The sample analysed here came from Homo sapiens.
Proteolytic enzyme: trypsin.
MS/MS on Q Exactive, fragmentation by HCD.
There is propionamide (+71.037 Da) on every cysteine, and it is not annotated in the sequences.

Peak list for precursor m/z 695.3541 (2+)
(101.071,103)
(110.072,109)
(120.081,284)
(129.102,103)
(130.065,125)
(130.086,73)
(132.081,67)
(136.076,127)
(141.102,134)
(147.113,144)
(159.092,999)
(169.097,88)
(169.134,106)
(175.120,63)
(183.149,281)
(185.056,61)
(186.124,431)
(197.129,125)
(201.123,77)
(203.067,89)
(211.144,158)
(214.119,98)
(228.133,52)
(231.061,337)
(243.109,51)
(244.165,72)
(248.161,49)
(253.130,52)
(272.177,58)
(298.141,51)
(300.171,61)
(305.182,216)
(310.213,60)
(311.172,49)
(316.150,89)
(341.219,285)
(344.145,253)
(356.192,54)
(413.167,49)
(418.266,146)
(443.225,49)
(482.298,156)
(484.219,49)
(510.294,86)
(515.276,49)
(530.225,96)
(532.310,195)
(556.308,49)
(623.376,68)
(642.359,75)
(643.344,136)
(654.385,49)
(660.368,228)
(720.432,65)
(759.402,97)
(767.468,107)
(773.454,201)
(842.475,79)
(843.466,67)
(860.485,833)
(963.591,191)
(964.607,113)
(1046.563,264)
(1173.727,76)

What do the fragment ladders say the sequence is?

Precursor m/z 695.3541, charge 2+, neutral mass 1388.694 Da.

Stepping through the y ions from the C-terminus, beginning from water plus a proton (19.018):
y1 147.113: +128.095 = K
y2 248.161: +101.048 = T
y3 305.182: +57.021 = G
y4 418.266: +113.084 = L/I
y5 532.310: +114.044 = N
y6 660.368: +128.058 = Q
y7 773.454: +113.086 = L/I
y8 860.485: +87.031 = S
y9 1046.563: +186.078 = W
Step from the final y ion to the whole peptide (MH+): 343.14 = a gap of unknown composition

b series, read from the N-terminus, starting from a proton (1.007):
b2 231.061: +230.054 = tentatively D + D
b3 344.145: +113.084 = L/I
b4 530.225: +186.080 = W

What the steps support is (230.054 Da)LWSLQNLGTK; they leave the rest open. Each L may be isoleucine.

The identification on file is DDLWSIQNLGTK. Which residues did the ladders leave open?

230.054 Da is DD, whose residues add up to 230.054.
The peptide's calculated mass is 1388.694 Da.

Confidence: firm
Fragment annotation:
- W immonium, 159.092
- y8+, 860.485
- b2+, 231.061
- y9+, 1046.563
- b3+, 344.145
- y6+, 660.368
- y3+, 305.182
- y7+, 773.454
- y5+, 532.310
- y4+, 418.266
- y1+, 147.113
- y6-NH3+, 643.344
- Q immonium, 101.071
- y1-H2O+, 129.102
- b4+, 530.225
- a2+, 203.067
- a3+, 316.150
- y8-H2O+, 842.475
- int(SI), 201.123
- y6-H2O+, 642.359
- y1-NH3+, 130.086
- y8-NH3+, 843.466
- int(LW), 300.171
- int(LW-CO), 272.177
- int(IQN), 356.192
- int(NL), 228.133
- int(QN), 243.109
- int(SIQN), 443.225
- y2+, 248.161